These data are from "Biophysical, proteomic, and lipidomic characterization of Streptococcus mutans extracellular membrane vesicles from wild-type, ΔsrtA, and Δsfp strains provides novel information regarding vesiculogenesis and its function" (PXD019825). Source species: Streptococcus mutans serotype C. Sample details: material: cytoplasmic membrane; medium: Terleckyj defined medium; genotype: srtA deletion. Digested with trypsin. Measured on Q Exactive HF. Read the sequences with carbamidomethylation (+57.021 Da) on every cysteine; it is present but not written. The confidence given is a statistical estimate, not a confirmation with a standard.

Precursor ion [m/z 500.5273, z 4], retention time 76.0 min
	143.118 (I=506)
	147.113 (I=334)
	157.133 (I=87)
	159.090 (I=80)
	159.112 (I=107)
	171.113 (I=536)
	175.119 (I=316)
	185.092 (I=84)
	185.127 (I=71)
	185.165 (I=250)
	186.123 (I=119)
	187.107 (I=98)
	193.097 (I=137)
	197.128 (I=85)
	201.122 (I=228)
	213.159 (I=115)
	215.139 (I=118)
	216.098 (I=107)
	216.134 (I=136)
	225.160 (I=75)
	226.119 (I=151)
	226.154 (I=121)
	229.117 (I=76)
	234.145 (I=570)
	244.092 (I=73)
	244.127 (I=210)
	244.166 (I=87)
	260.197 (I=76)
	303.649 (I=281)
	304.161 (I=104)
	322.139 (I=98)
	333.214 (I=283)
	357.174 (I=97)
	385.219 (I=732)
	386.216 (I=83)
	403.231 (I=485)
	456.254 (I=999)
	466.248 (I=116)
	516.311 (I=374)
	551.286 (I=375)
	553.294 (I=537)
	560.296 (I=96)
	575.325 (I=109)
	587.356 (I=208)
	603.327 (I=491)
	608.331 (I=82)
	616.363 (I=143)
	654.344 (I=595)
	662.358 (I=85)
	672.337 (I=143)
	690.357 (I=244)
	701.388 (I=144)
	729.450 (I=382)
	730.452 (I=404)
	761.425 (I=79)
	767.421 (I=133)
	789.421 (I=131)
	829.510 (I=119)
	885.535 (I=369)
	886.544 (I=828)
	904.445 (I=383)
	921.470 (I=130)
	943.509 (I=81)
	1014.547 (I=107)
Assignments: [(147.113, "y1+ +K"), (234.145, "y2+ +S"), (333.214, "y3+ +V"), (553.294, "y5+ +GY"), (654.344, "y6+ +T"), (767.421, "y7+ +L"), (385.219, "b3+ +RID"), (456.254, "b4+ +A"), (603.327, "b5+ +F"), (690.357, "b6+ +S"), (789.421, "b7+ +V"), (904.445, "b8+ +D"), (560.296, "b10++ +KS"), (216.134, "y2-H2O+"), (672.337, "b6-H2O+"), (386.216, "b7-H2O++"), (1014.547, "b9-H2O+"), (551.286, "b10-H2O++"), (608.331, "b11-NH3++"), (575.325, "a5+"), (662.358, "a6+"), (761.425, "a7+"), (159.112, "int SV-CO"), (187.107, "int SV"), (197.128, "int LT-H2O"), (201.122, "int SI"), (215.139, "int LT"), (229.117, "int ID"), (244.127, "int DK"), (322.139, "int TGY")]
Match: RIDAFSVDKSILTGYVSK 0.99
PTMs: none; Chemical formula: C90H147N23O28; Monoisotopic mass: 1998.0786 Da; Bond coverage: 13 of 17; Precursor neutral mass: 1998.080 Da; Residues whose order the peaks leave open: R1-D3, K9-S10, G14-Y15